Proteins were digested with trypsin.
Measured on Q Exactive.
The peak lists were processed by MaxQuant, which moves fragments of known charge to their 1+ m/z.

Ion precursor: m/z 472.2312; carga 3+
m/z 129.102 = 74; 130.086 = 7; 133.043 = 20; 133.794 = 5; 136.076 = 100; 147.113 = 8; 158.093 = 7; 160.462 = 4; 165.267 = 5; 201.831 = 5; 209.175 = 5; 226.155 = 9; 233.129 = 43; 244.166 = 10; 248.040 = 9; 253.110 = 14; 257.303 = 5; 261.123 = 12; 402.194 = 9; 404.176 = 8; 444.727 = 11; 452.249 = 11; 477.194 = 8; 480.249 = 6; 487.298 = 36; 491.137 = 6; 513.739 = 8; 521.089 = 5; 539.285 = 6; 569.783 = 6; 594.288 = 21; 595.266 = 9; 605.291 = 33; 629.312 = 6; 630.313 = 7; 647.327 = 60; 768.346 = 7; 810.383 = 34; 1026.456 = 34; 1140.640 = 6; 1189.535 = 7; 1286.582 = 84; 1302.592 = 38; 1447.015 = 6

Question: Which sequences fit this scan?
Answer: KPYSEYC[Carbamidomethyl]SRPK (99%)

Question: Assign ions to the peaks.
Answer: {"y1": 147.113, "y2": 244.166, "y4": 487.298, "y5": 647.327, "y6": 810.383, "y8": 1026.456, "y8^2": 513.739, "y9": 1189.535, "y9^2": 595.266, "y10": 1286.582, "b2": 226.155, "b5": 605.291, "b6": 768.346, "y1-H2O": 129.102, "y1-NH3": 130.086, "y5-H2O": 629.312, "y5-NH3": 630.313, "int(PY-CO)": 233.129, "int(PY)": 261.123, "int(PYSE)": 477.194, "Imm-C(cam)": 133.043, "Imm-Y": 136.076}

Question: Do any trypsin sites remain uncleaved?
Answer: No, none.

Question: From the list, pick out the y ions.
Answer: y1, y2, y4, y5, y6, y8, y9 and y10.